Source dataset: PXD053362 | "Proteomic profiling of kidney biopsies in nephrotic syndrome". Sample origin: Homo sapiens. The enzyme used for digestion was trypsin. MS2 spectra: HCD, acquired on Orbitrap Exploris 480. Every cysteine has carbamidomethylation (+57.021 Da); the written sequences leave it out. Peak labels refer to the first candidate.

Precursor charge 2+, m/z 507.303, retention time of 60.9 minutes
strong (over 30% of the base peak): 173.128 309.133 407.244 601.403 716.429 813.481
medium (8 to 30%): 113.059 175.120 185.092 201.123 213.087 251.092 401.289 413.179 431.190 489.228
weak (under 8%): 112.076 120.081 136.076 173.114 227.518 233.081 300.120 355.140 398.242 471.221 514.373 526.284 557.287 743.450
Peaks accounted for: 175.120 [y1 +R]; 401.289 [y3 +LI]; 514.373 [y4 +L]; 601.403 [y5 +S]; 716.429 [y6 +D]; 813.481 [y7 +P]; 407.244 [y7++]; 201.123 [b2 +SI]; 398.242 [y7-H2O++]; 173.128 [a2]; 185.092 [PD-CO internal]; 213.087 [PD internal]; 300.120 [PDS internal]; 526.284 [PDSLL internal]
Best hit: SIPDSLLIR
Est. probability: 99%
Other candidates: nothing close
Mods: none
Monoisotopic mass: 1012.5917 Da
Protein: Adenylate kinase 2, mitochondrial (AK2, P54819)
Peptide ends: one end was not made by the enzyme
Stretches of unproven order: S1-I2